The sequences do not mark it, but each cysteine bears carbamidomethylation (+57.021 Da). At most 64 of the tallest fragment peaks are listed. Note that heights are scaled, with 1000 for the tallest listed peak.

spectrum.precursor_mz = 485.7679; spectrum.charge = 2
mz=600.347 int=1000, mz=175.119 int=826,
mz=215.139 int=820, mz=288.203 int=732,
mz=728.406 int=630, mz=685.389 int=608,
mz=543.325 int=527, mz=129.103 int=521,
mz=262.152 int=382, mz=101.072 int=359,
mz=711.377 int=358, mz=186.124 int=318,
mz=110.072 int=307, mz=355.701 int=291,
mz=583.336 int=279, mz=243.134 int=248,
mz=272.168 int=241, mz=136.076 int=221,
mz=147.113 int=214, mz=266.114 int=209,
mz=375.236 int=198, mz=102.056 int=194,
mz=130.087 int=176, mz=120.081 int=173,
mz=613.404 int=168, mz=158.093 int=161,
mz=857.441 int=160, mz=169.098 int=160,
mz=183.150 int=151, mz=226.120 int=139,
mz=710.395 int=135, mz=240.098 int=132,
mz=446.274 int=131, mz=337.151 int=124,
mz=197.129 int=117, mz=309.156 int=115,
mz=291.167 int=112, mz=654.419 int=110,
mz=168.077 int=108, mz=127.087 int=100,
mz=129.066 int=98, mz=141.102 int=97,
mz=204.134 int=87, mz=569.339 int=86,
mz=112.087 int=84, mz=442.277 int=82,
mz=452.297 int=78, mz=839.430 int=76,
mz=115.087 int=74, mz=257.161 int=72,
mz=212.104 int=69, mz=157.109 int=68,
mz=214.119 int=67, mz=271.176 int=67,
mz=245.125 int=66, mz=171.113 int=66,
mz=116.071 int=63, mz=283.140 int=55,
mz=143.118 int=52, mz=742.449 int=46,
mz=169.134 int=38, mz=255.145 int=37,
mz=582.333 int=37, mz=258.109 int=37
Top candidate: LEQGPALSR [almost certain]
Chemical formula: C41H71N13O14 | Calculated monoisotopic mass: 969.5243 Da | Precursor error: -3.2 ppm | Explained intensity: 56% | Cleavages seen: 8 of 8 | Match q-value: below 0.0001 | Protein match: P-loop containing nucleoside triphosphate hydrolase protein (NCU00102, Q7RYM6) | Protein positions: 234-242 | Taxon: Neurospora crassa | Residues whose order the peaks leave open: none
What each peak is: 101.072 = imm Q | 102.056 = imm E | 112.087 = imm R-NH3 | 141.102 = internal PA-CO | 157.109 = y(1)-H2O | 158.093 = y(1)-NH3 | 169.098 = internal PA | 175.119 = y(1) | 215.139 = a(2) | 226.120 = internal GPA | 240.098 = internal EQ-H2O | 243.134 = b(2) | 245.125 = y(2)-NH3 | 258.109 = internal EQ | 262.152 = y(2) | 272.168 = y(5)++ | 283.140 = internal QGP | 355.701 = y(7)-H2O++ | 375.236 = y(3) | 446.274 = y(4) | 543.325 = y(5) | 582.333 = y(6)-H2O | 600.347 = y(6) | 710.395 = y(7)-H2O | 711.377 = y(7)-NH3 | 728.406 = y(7) | 839.430 = y(8)-H2O | 857.441 = y(8)

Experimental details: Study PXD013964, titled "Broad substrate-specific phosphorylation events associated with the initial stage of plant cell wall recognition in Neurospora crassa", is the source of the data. The sample was sourced from Neurospora crassa. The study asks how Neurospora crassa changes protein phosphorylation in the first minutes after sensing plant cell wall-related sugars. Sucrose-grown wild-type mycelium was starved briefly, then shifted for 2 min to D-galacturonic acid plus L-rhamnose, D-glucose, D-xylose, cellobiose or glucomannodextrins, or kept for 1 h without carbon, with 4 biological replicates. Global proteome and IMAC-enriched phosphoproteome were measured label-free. The digesting enzyme was trypsin. The data come from Q Exactive.